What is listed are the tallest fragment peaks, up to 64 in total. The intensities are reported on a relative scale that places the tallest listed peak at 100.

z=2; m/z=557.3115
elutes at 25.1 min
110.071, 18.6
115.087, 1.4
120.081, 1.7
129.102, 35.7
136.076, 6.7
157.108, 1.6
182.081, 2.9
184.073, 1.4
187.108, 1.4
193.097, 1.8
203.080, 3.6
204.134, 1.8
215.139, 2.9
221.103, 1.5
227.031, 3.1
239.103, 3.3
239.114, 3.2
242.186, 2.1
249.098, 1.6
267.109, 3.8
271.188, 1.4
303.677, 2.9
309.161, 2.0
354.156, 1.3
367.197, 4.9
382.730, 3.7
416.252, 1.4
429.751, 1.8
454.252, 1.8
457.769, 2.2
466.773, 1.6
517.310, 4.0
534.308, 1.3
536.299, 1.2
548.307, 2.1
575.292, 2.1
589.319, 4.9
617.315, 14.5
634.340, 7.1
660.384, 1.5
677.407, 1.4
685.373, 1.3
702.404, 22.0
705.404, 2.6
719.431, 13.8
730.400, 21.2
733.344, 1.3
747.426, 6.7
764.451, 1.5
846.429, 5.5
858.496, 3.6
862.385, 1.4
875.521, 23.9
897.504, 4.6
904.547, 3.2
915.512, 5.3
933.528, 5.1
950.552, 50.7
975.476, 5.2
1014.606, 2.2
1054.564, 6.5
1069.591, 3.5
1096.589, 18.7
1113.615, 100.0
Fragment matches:
* 182.08 = y1
* 239.10 = y2
* 367.20 = y3
* 634.34 = b5
* 747.43 = b6
* 875.52 = b7
* 466.77 = b8^2+
* 454.25 = b4-17
* 617.32 = b5-17
* 309.16 = b5-17^2+
* 730.40 = b6-17
* 858.50 = b7-17
* 429.75 = b7-17^2+
* 915.51 = b8-17
* 457.77 = b8-18^2+
* 719.43 = a6
* 548.31 = precursor-18^2+
* 1113.62 = precursor
* 136.08 = Imm-Y
Sequences that fit:
1. RRTGYLKGY, probability 98%
PTMs: none
Elemental formula: C50H80N16O13
Calculated mass: 1112.6091 Da
Error: -0.6 ppm
Explained intensity: 47%
Protein match: RNA-binding protein 8A (RBM8A, Q9Y5S9)
Residues: 108-116
Order not shown by the fragments: R1-Y5

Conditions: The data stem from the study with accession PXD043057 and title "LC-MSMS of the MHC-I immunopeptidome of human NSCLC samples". Biological source: Homo sapiens. Experimental condition: material: lung tumor tissue; clinical group: non-small cell lung carcinoma; extract: MHC class I immunoprecipitation (W6/32), eluted peptides. The samples were not digested with a protease. The instrument was orbitrap.